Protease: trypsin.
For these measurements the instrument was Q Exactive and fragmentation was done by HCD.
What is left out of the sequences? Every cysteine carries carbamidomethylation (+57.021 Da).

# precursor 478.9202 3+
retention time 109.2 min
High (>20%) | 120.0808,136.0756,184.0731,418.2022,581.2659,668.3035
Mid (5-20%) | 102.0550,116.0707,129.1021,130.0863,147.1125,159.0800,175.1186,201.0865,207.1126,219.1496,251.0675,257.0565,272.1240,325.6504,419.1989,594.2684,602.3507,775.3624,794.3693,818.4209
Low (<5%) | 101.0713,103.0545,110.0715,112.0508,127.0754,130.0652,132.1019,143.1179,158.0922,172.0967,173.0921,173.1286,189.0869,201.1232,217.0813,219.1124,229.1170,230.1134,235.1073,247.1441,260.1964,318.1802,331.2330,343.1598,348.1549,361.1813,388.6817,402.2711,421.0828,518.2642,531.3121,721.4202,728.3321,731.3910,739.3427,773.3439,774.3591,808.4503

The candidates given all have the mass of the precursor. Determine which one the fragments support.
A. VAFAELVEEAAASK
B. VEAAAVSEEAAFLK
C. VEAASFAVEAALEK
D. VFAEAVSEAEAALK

VFAEAVSEAEAALK, choice D. b and y ions that find a matching peak: 3 for A, 3 for B, 3 for C and 11 for D.

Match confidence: 99%
Peaks accounted for: {"102.06": "E immonium", "120.08": "F immonium", "129.10": "y1-H2O", "130.09": "y1-NH3", "147.11": "y1", "219.15": "a2", "247.14": "b2", "260.20": "y2", "272.12": "AEA internal", "318.18": "b3", "331.23": "y3", "343.16": "AEAA internal", "348.15": "FAE internal", "402.27": "y4", "518.26": "b5", "531.31": "y5", "602.35": "y6", "731.39": "y7", "818.42": "y8"}